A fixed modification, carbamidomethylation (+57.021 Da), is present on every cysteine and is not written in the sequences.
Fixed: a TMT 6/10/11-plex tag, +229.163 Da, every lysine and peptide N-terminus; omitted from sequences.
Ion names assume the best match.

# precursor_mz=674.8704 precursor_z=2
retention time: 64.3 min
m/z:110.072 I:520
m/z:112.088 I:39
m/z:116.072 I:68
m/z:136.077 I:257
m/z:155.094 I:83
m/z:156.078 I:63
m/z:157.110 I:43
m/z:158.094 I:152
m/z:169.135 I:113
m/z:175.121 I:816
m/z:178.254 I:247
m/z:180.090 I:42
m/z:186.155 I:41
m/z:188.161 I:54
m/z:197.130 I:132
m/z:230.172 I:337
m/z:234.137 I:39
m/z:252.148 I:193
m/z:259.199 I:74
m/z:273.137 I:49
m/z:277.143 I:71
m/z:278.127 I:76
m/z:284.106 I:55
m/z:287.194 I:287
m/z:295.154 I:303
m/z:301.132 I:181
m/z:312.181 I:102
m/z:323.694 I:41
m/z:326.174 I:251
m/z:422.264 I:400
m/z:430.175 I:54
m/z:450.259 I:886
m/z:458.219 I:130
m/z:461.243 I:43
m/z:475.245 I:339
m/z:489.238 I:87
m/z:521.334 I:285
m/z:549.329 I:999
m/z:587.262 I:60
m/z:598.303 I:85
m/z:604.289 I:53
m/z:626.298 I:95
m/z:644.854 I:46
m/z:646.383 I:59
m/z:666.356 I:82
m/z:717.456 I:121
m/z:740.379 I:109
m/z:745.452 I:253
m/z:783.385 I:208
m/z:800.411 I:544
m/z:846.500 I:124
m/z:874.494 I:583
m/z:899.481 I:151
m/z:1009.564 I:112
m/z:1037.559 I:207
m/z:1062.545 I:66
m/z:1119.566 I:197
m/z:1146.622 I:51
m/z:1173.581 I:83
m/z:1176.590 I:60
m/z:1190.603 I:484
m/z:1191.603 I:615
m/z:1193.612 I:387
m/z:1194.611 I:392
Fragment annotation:
549.329  b(3)+
450.259  b(2)+
175.121  y(1)+
874.494  b(6)+
800.411  y(6)+
110.072  H immonium
422.264  a(2)+
475.245  y(3)+
230.172  whole tag
295.154  y(2)-NH3+
287.194  b(1)+
521.334  a(3)+
136.077  Y immonium
745.452  b(5)+
326.174  int. PVE
783.385  y(6)-NH3+
1037.559  b(7)+
301.132  int. YH
158.094  y(1)-NH3+
899.481  y(7)+
197.130  int. VP
458.219  y(3)-NH3+
846.500  a(6)+
717.456  a(5)+
169.135  int. VP-CO
1009.564  a(7)+
312.181  y(2)+
626.298  int. PVEYH
489.238  int. PVEY
666.356  precursor-NH3++
259.199  a(1)+
1062.545  y(8)+
587.262  y(4)-NH3+
646.383  b(4)+
430.175  int. EYH
604.289  y(4)+
273.137  int. YH-CO
157.110  y(1)-H2O+
112.088  R-NH3 immonium
Shortlist:
#1 GYVPVEYHR (0.99)
Modifications: only the fixed ones
Chemical formula: C60[13C]4H94N15[15N]O16
Theoretical neutral mass: 1347.7138 Da
Precursor error: +9.2 ppm
Share of listed intensity explained: 72%
Bond coverage: 8 of 8
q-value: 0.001
Protein: GCN5-related N-acetyltransferase (Dhaf_2153, B8FS49)
Taxon: Desulfitobacterium hafniense
Neutral mass: 1347.726 Da
Order not fixed by the main ion series: none

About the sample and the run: Derived from Desulfitobacterium hafniense DCB-2. Conditions of this sample: strain: DCB-2; material: cells; extract: OFF-Gel peptide fraction; fraction: 10. The proteins had been digested by trypsin. MS/MS on Orbitrap Fusion Lumos, fragmentation by HCD.